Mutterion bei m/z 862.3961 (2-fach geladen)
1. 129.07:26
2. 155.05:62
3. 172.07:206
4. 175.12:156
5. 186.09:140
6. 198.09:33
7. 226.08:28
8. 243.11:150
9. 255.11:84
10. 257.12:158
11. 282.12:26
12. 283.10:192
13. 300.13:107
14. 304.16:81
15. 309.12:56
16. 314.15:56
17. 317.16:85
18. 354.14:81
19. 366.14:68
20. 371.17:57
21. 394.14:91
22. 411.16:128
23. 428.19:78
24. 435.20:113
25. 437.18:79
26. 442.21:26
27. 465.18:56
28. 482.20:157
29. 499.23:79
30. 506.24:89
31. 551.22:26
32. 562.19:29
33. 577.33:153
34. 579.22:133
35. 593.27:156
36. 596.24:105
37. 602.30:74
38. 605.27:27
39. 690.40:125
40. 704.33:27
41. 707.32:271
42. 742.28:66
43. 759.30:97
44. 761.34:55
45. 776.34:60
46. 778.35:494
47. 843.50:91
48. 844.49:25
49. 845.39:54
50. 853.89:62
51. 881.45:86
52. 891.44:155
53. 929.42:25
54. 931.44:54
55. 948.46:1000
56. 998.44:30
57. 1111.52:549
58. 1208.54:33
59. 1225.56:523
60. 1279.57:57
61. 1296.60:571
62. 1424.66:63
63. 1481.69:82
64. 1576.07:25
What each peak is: {"y1": 175.12, "y2": 304.16, "y3": 435.20, "y4": 506.24, "y5": 593.27, "y6": 707.32, "y7": 778.35, "y8": 891.44, "y9": 948.46, "y10": 1111.52, "y11": 1225.56, "y12": 1296.60, "y13": 1424.66, "y14": 1481.69, "b2": 172.07, "b3": 243.11, "b4": 300.13, "b5": 428.19, "b6": 499.23, "b8": 776.34, "y9-NH3": 931.44, "y11-NH3": 1208.54, "y12-NH3": 1279.57, "b2-NH3": 155.05, "b3-NH3": 226.08, "b4-H2O": 282.12, "b4-NH3": 283.10, "b5-NH3": 411.16, "b6-NH3": 482.20, "b7-NH3": 596.24, "b8-NH3": 759.30, "b10-NH3": 929.42, "precursor-NH3²⁺": 853.89, "int AG": 129.07, "int NA": 186.09, "int AGQ": 257.12, "int QAN": 314.15, "int NAGQ": 371.17}
Match: GNAGQANYGLANSAMER 99%
Modified residues: none
Elemental formula: C69H110N24O26S
Calculated mass: 1722.7744 Da
Precursor error: +1.9 ppm
Protein match: Fatty acid synthase (PSYICH_LOCUS15116, A0A9P0DBQ1)
Location: 1917-1933
Observed mass: 1722.778 Da

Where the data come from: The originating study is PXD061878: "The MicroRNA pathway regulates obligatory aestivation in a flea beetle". The sample analysed here came from Psylliodes chrysocephalus. The sample: material: whole body, adult females (pool of 4). Protein cleavage by trypsin. Recorded with HCD fragmentation (instrument: Q Exactive).